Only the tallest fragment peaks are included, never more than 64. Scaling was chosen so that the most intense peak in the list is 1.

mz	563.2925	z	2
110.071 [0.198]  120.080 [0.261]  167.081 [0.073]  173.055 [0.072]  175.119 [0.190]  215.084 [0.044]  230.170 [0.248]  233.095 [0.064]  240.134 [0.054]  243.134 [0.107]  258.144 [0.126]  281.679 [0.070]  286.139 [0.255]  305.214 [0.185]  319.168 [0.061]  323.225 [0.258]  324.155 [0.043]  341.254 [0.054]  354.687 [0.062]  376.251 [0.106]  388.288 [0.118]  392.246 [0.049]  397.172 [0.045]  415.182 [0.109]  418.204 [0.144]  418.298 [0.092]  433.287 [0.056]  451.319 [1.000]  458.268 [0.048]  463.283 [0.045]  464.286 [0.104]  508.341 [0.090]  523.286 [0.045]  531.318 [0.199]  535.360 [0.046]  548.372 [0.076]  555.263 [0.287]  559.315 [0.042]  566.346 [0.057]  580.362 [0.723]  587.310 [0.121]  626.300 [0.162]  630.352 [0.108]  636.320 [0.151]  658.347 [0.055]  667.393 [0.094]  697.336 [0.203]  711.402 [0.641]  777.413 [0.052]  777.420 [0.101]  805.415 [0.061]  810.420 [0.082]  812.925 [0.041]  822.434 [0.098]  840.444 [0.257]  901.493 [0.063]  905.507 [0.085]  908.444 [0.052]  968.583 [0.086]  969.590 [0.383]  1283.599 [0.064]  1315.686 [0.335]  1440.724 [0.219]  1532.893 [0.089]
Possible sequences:
  DGLEMEK(+304.21) | secure, 98%
Modifications: a TMTpro tag on K7; Calculated monoisotopic mass: 1124.5708 Da; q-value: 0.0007; Protein's organism: Mus musculus; Neutral mass: 1124.570 Da
Annotated peaks: 451.319 is y1 | 580.362 is y2 | 711.402 is y3 | 840.444 is y4 | 286.139 is b3 | 305.214 is cleaved tag | 258.144 is a3 | 415.182 is b4 | 822.434 is y4-H2O | 173.055 is b2 | 397.172 is b4-H2O

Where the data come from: Taxonomy: Mus musculus. Conditions of this sample: material: chondrocytes; extract: total protein (unenriched); fraction: 09. The protease here was trypsin. The peptides were measured on Orbitrap Fusion Lumos.